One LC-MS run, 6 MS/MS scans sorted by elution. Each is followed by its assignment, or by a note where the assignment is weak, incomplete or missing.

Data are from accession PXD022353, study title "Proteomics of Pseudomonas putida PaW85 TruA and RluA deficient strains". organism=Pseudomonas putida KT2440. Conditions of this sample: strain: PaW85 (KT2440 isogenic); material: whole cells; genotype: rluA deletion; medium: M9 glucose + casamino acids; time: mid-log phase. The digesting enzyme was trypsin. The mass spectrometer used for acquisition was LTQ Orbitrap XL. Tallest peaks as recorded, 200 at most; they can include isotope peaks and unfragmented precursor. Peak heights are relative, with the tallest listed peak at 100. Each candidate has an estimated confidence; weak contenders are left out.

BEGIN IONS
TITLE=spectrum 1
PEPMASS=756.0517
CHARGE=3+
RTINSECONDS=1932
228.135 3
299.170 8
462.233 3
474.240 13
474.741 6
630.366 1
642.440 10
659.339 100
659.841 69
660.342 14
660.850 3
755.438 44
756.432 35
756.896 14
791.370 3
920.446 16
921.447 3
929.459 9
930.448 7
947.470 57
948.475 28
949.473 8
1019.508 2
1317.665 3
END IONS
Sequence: LNASGAAYVTPATLDGRWM(ox)VR selected as M+1, tentative
Precursor neutral mass: 2265.133 Da (M+1 peak)
Annotated peaks:
y11++: 659.339
y11++ isotope: 659.841
y11++ 2nd isotope: 660.342
b3: 299.170
b2: 228.135
y11: 1317.665
y19++: 1019.508

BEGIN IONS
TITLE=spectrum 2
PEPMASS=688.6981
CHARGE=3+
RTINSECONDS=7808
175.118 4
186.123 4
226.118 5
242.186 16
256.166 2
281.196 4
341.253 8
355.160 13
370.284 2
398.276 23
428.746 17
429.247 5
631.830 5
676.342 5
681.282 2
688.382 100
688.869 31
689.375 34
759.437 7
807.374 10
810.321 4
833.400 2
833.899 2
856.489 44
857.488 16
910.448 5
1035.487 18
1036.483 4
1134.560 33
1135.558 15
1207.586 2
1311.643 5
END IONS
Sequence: GKLVPQEPNDEPASELLAR selected as M+1, fairly confident
Intensity explained: 40%; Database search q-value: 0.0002; Protein: Type I restriction-modification system, S subunit (hsdS, Q88DS7); Position in protein: 33-51; Protein's organism: Pseudomonas putida; Precursor neutral mass: 2063.072 Da (M+1 peak); Residues whose order the peaks leave open: G1-K2, L3-V4, P5-E7, P8-E11, A13-A18
Annotated peaks:
y8: 856.489
b4: 398.276
y8++: 428.746
y8 isotope: 857.488
int KL: 242.186
int PQE: 355.160
int KLV: 341.253
y7: 759.437
int PQ: 226.118
y12: 1311.643
y8++ isotope: 429.247
y1: 175.118
b3-H2O: 281.196
b2: 186.123
int PQEPND: 681.282
y15++ isotope: 833.899
b11: 1207.586
y15++: 833.400

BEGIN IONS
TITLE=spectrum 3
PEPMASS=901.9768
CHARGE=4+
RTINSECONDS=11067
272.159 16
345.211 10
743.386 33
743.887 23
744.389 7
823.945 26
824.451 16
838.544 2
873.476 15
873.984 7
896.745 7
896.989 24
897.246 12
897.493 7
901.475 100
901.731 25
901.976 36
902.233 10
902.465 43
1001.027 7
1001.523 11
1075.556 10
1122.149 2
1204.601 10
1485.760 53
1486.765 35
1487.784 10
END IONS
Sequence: TAVIKDGELHVQAGGGIVADSVPALEWEETINKR selected as M+2, tentative
Precursor neutral mass: 3603.878 Da (M+2 peak)
Annotated peaks:
p++++: 901.475
y12: 1485.760
p++++ 2nd isotope: 901.976
y12 isotope: 1486.765
y12++: 743.386
b17++: 823.945
p++++ isotope: 901.731
y12++ isotope: 743.887
b17++ isotope: 824.451
b3: 272.159
b18++: 873.476
b21-NH3++: 1001.523
y9: 1204.601
y8: 1075.556
p++++ 3rd isotope: 902.233
b18++ isotope: 873.984
y12++ 2nd isotope: 744.389
b21-H2O++: 1001.027

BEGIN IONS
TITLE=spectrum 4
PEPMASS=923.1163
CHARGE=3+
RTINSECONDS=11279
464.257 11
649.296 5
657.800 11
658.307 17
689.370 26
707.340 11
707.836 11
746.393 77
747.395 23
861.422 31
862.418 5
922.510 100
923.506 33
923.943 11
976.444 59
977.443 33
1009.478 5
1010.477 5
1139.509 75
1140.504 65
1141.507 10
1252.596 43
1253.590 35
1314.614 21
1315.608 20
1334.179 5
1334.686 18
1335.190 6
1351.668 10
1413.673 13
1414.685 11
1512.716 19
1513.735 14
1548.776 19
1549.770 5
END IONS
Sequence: LREWGLNNDSEVVLYDDGPGAFAAR selected as M+3, fairly confident
Intensity explained: 72%; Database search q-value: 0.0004; Protein: 3-mercaptopyruvate sulfurtransferase (sseA, Q88CR2); Position in protein: 81-105; Protein's organism: Pseudomonas putida; Precursor neutral mass: 2766.327 Da (M+3 peak); Residues whose order the peaks leave open: L1-E11, P19-A21, F22-R25
Annotated peaks:
y8: 746.393
y11: 1139.509
y11 isotope: 1140.504
y10: 976.444
y12: 1252.596
y12 isotope: 1253.590
y10 isotope: 977.443
y9: 861.422
y7: 689.370
y8 isotope: 747.395
b11: 1314.614
b11 isotope: 1315.608
b11++ isotope: 658.307
b12: 1413.673
b12 isotope: 1414.685
b12++: 707.340
b12++ isotope: 707.836
b11++: 657.800
y4: 464.257
y11 2nd isotope: 1141.507
y13: 1351.668
y9 isotope: 862.418
b11-NH3++: 649.296

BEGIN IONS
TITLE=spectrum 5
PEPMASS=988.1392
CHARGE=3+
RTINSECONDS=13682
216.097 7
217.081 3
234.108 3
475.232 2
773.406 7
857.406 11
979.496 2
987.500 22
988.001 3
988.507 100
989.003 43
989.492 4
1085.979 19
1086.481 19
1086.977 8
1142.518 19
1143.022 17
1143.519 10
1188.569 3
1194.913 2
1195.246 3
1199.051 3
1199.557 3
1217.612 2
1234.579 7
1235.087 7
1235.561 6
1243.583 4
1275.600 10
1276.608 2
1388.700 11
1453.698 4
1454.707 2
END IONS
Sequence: TYEGYPHGMPTTHADVINADLLAFIQS selected as M+1, tentative
Precursor neutral mass: 2961.396 Da (M+1 peak)
Annotated peaks:
b20++ isotope: 1086.481
b21++: 1142.518
b20++: 1085.979
b21++ isotope: 1143.022
b21++ 2nd isotope: 1143.519
b20++ 2nd isotope: 1086.977
b23++: 1234.579
b23++ isotope: 1235.087
y2-H2O: 216.097
y2-NH3: 217.081
b22++ isotope: 1199.557
b22++: 1199.051
y2: 234.108

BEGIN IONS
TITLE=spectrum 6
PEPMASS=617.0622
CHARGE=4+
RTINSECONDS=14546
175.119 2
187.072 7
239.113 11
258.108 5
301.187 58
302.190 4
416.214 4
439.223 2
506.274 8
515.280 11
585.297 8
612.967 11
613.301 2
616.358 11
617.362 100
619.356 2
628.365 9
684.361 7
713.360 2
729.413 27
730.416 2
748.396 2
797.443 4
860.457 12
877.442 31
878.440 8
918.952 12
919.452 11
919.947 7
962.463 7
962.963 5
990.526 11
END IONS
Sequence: GLGEALSPDAQAFSHWLVAMAHR selected as M+1, fairly confident
Intensity explained: 20%; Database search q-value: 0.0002; Protein: Transcriptional regulator AmpR (PP_0661, Q88Q37); Position in protein: 272-294; Protein's organism: Pseudomonas putida; Precursor neutral mass: 2464.220 Da (M+1 peak); Residues whose order the peaks leave open: G1-L6, P8-Q11, A12-W16, A19-H22
Annotated peaks:
y16++: 918.952
y16++ isotope: 919.452
y16+++: 612.967
y5: 585.297
y17++: 962.463
y16++ 2nd isotope: 919.947
y6: 684.361
int GEA: 258.108
y17++ isotope: 962.963
y7: 797.443
y1: 175.119
y16+++ isotope: 613.301
y12++: 713.360